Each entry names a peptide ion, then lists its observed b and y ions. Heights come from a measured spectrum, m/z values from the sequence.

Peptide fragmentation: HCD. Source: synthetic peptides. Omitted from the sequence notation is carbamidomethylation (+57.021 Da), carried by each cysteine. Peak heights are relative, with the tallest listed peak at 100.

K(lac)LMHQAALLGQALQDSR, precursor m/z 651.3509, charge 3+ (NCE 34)
175.1190,19.80 y1
262.1510,39.48 y2
314.2074,26.90 b2
355.6863,6.26 b5²⁺
377.1779,11.99 y3
391.2049,16.10 b6²⁺
426.7234,24.65 b7²⁺
445.2479,3.32 b3
483.2655,8.36 b8²⁺
505.2365,26.88 y4
539.8075,3.08 b9²⁺
582.3068,7.95 b4
618.3206,46.34 y5
689.3577,52.54 y6
710.3654,5.68 b5
781.4025,19.95 b6
817.4163,18.63 y7
852.4396,76.32 b7
874.4377,100.00 y8
965.5237,65.67 b8
987.5218,56.10 y9
1078.6078,9.85 b9
1100.6058,29.66 y10
1135.6293,7.64 b10

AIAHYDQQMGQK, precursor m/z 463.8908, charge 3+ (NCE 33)
147.1128,44.19 y1
185.1284,34.38 b2
275.1714,12.49 y2
332.1928,86.04 y3
336.1610,3.81 b6²⁺
393.2245,23.99 b4
400.1903,7.75 b7²⁺
463.2333,100.00 y4
556.2878,13.66 b5
567.7535,29.86 y9²⁺
591.2919,14.73 y5
603.2720,8.89 y10²⁺
671.3148,31.42 b6
719.3505,9.61 y6
799.3734,21.72 b7
834.3774,23.82 y7
927.4319,8.61 b8
997.4407,56.93 y8

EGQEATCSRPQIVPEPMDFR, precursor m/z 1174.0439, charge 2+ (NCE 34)
175.1190,23.06 y1
322.1874,100.00 y2
665.3076,22.97 y5
786.4036,2.75 y13²⁺
891.4029,15.82 y7
952.4613,8.37 y16²⁺
990.4713,6.06 y8
1019.4211,7.61 b9
1109.5226,8.16 y19²⁺
1328.6667,13.07 y11
1456.6849,6.49 b13
1682.7803,17.50 b15

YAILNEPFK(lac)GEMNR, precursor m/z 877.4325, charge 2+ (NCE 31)
175.1190,7.35 y1
235.1077,64.06 b2
289.1619,4.88 y2
348.1918,42.09 b3
420.2024,7.23 y3
461.2758,4.11 b4
477.2291,1.66 y7²⁺
525.7555,11.29 y8²⁺
549.2449,4.12 y4
575.3188,4.07 b5
603.3137,0.29 b10²⁺
606.2664,25.68 y5
647.2982,0.11 y10²⁺
703.8403,0.43 y11²⁺
704.3614,6.34 b6
760.3823,0.79 y12²⁺
801.4141,1.50 b7
806.3825,7.65 y6
953.4509,7.54 y7
1050.5037,100.00 y8
1148.5986,0.15 b9
1179.5463,15.99 y9
1293.5892,39.21 y10
1406.6732,19.45 y11
1519.7573,2.46 y12
1590.7944,0.13 y13

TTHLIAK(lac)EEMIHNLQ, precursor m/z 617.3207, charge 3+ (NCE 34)
147.0764,100.00 y1
203.1026,17.61 b2
340.1616,62.40 b3
453.2456,80.81 b4
511.2623,31.42 y4
566.3297,43.41 b5
637.3668,61.91 b6
755.3868,34.23 y6
837.4828,40.60 b7
884.4294,22.88 y7
1095.5681,17.71 b9

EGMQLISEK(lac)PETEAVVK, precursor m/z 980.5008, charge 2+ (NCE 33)
147.1128,11.49 y1
187.0713,23.97 b2
246.1812,16.67 y2
318.1118,15.59 b3
345.2496,10.64 y3
416.2867,27.69 y4
446.1704,31.23 b4
545.3293,8.62 y5
559.2545,31.74 b5
646.3770,21.03 y6
672.3385,14.48 b6
759.3705,4.28 b7
872.4724,100.00 y8
1072.5885,40.50 y9
1201.6311,12.98 y10
1288.6631,98.73 y11
1401.7472,46.00 y12
1514.8312,15.93 y13

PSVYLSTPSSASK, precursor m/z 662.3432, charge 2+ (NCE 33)
147.1128,6.80 y1
185.0921,68.31 b2
234.1448,12.15 y2
284.1605,60.25 b3
305.1819,7.12 y3
392.2140,10.11 y4
447.2238,33.20 b4
479.2460,5.31 y5
560.3079,4.83 b5
576.2988,100.00 y6
647.3399,1.95 b6
677.3464,26.83 y7
748.3876,1.52 b7
764.3785,89.75 y8
877.4625,63.92 y9
1040.5259,76.81 y10
1139.5942,26.27 y11
1226.6263,22.29 y12

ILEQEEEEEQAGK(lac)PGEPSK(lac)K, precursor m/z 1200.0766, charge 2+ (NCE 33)
147.1128,2.47 y1
227.1754,4.76 b2
347.2289,8.76 y2
434.2609,5.22 y3
531.3137,60.16 y4
814.4305,100.00 y7
1014.5466,4.95 y8
1071.5681,5.00 y9
1142.6052,11.41 y10

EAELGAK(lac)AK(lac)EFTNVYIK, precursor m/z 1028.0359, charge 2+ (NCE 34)
147.1128,52.25 y1
201.0870,72.95 b2
260.1969,34.59 y2
330.1296,80.27 b3
423.2602,75.83 y3
522.3286,24.95 y4
636.3715,20.48 y5
737.4192,31.76 y6
884.4876,42.43 y7
1013.5302,50.10 y8
1213.6464,57.91 y9
1284.6835,100.00 y10
1484.7996,37.18 y11
1555.8367,15.67 y12
1612.8582,38.89 y13

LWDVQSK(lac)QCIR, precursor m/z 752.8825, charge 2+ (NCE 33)
175.1190,75.39 y1
288.2030,17.42 y2
300.1707,93.31 b2
415.1976,100.00 b3

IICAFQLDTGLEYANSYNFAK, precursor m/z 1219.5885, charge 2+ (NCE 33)
147.1128,56.25 y1
227.1754,48.75 b2
387.2061,100.00 b3
479.2613,64.06 y4

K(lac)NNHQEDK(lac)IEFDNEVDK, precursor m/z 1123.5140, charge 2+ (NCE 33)
147.1128,41.48 y1
262.1397,78.76 y2
315.1663,33.45 b2
361.2082,43.99 y3
490.2508,30.81 y4
566.2681,60.30 b4
569.7598,32.15 b8²⁺
604.2937,73.44 y5
690.8231,23.72 b10²⁺
719.3206,27.59 y6
866.3890,43.97 y7
909.4130,22.92 y14²⁺
938.3962,100.00 b7
995.4316,47.44 y8
1023.4560,25.17 y16²⁺
1138.5123,67.58 b8
1251.5964,58.59 b9
1308.6318,34.03 y10
1380.6390,45.48 b10
1552.7013,26.78 y12

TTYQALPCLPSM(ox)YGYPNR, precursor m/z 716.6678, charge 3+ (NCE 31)
175.1190,76.76 y1
203.1026,13.71 b2
289.1619,0.65 y2
386.2146,84.57 y3
458.7027,2.70 y7²⁺
494.2245,23.62 b4
502.2187,1.23 y8²⁺
549.2780,24.45 y4
550.7451,66.99 y9²⁺
565.2617,35.62 b5
606.2994,68.36 y5
607.2872,25.34 y10²⁺
678.3457,46.07 b6
769.3628,51.22 y6
916.3982,13.07 y7
973.4504,1.72 y16²⁺
1003.4302,36.69 y8
1023.9742,2.09 y17²⁺
1100.4829,100.00 y9
1145.5659,1.89 b10
1213.5670,17.92 y10
1232.5980,1.99 b11

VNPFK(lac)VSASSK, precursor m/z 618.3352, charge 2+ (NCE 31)
147.1128,10.41 y1
214.1186,33.45 b2
234.1448,14.60 y2
311.1714,3.12 b3
321.1768,4.43 y3
329.6816,0.65 b5²⁺
389.7189,2.02 y7²⁺
392.2140,3.63 y4
458.2398,2.35 b4
458.2504,2.35 b8²⁺
463.2531,10.22 y8²⁺
479.2460,17.29 y5
511.7795,100.00 y9²⁺
568.8010,3.14 y10²⁺
578.3144,28.93 y6
658.3559,1.66 b5
757.4243,4.21 b6
778.4305,28.56 y7
844.4564,0.34 b7
925.4989,16.71 y8
1022.5517,45.46 y9
1136.5946,1.85 y10